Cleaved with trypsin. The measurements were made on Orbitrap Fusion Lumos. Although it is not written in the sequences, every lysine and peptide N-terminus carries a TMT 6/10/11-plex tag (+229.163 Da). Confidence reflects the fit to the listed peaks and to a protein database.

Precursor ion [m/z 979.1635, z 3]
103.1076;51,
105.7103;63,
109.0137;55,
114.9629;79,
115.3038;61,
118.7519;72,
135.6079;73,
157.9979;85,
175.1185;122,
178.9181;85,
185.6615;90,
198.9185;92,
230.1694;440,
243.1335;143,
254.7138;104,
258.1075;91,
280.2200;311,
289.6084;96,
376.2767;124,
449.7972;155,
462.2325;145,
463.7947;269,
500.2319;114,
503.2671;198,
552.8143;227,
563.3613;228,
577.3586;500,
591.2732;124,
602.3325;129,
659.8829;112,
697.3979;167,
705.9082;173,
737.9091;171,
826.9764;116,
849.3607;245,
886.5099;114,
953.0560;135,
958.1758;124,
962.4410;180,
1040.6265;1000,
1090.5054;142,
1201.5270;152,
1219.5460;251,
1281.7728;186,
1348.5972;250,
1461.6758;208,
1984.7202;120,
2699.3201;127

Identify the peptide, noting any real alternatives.
KM(+15.99)QQNIQELEEQLEEEESAR
Probability: 99%
Close rivals: none found

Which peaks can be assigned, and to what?
175.1185 [y1] | 230.1694 [intact tag] | 462.2325 [y4] | 552.8143 [b5 2+] | 591.2732 [y5] | 737.9091 [b8 2+] | 849.3607 [y7] | 962.4410 [y8] | 1040.6265 [b5-CH4SO] | 1090.5054 [y9] | 1201.5270 [y10-H2O] | 1219.5460 [y10] | 1281.7728 [b7-CH4SO] | 1348.5972 [y11] | 1461.6758 [y12]

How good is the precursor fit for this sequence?
The error is +1.4 ppm relative to the theoretical m/z of 979.1622.